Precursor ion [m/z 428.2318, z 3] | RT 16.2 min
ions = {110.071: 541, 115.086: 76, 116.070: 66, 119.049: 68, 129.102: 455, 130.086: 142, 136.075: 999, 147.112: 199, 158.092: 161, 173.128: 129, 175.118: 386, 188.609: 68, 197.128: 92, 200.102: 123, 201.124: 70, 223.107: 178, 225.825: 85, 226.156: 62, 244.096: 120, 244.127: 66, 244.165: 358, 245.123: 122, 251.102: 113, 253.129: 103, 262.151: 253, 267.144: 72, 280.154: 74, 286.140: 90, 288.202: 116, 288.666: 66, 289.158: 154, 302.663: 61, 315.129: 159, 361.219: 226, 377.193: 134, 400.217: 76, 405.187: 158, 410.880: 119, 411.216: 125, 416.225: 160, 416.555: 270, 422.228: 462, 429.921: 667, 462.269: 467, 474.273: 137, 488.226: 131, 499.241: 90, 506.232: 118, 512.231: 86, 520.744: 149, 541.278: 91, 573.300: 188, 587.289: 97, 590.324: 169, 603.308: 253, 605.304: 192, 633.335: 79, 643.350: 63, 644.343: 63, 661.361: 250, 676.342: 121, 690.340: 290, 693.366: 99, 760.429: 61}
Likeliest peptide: QGVHTVAQTVSR
Conf.: almost certain, 99%
Lower-ranked matches: nothing close
Precursor mass error: -4.2 ppm
Explained intensity: 39%
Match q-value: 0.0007
Observed mass: 1281.674 Da
Cleavage: one end was not made by the enzyme
Stretches of unproven order: Q1-T5
Fragment matches: 175.118 (y1) | 262.151 (y2) | 361.219 (y3) | 462.269 (y4) | 590.324 (y5) | 661.361 (y6) | 760.429 (y7) | 693.366 (b7) | 411.216 (b8++) | 245.123 (y2-NH3) | 573.300 (y5-NH3) | 643.350 (y6-H2O) | 267.144 (b3-H2O) | 405.187 (b4-NH3) | 506.232 (b5-NH3) | 253.129 (b5-H2O++) | 605.304 (b6-NH3) | 302.663 (b6-H2O++) | 676.342 (b7-NH3) | 158.092 (a2) | 422.228 (precursor-H2O+++) | 400.217 (internal TVAQ) | 110.071 (Imm-H)

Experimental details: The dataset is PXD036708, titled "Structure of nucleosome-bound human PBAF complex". Taxon: Homo sapiens. Recorded for this sample: strain: Expi293F; material: purified recombinant PBAF complex bound to acetylated nucleosome; treatment: DSS cross-linking with ADP-BeF3. Protease used: trypsin. Spectra from Q Exactive, fragmentation method HCD.